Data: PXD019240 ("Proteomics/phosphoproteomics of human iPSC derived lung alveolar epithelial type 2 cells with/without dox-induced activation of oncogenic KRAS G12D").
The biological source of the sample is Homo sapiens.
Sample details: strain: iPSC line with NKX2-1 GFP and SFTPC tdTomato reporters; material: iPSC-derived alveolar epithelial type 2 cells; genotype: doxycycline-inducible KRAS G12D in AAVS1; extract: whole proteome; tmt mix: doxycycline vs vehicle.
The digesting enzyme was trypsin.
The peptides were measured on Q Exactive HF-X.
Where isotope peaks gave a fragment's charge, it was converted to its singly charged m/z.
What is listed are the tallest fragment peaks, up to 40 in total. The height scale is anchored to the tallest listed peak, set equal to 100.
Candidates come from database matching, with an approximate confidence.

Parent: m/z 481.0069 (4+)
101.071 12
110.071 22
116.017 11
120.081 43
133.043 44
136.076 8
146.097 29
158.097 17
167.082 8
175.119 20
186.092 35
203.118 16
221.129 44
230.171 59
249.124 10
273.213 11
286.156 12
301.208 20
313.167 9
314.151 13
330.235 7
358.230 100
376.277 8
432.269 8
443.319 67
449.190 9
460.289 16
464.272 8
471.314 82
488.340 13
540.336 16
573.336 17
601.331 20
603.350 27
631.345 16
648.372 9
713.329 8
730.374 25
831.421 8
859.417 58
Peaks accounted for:
y(1)+ +R 175.12
y(4)+ +TAL 460.29
b(2)+ +(+229.16)-FS 464.27
b(3)+ +H 601.33
b(4)+ +E 730.37
b(5)+ +E 859.42
a(3)+ 573.34
a(5)+ 831.42
Imm-H 110.07
Imm-F 120.08
cleaved tag 230.17
ID: (+229.16)-FSHEEIAM(+15.99)ATVTALR, probable, 90%
Modified residues: a TMT 6/10/11-plex tag on the N-terminus and oxidation on M8; Formula: C81[13C]4H138N21[15N]O26S; Precursor error: +0.4 ppm; Share of listed intensity explained: 31%; Cleavages seen: 6 of 14; Protein: Fructose-bisphosphate aldolase A (ALDOA, P04075); Position in protein: 244-258; Organism: Homo sapiens; Precursor neutral mass: 1919.998 Da; Stretches of unproven order: F1-S2, I6-V11, T12-L14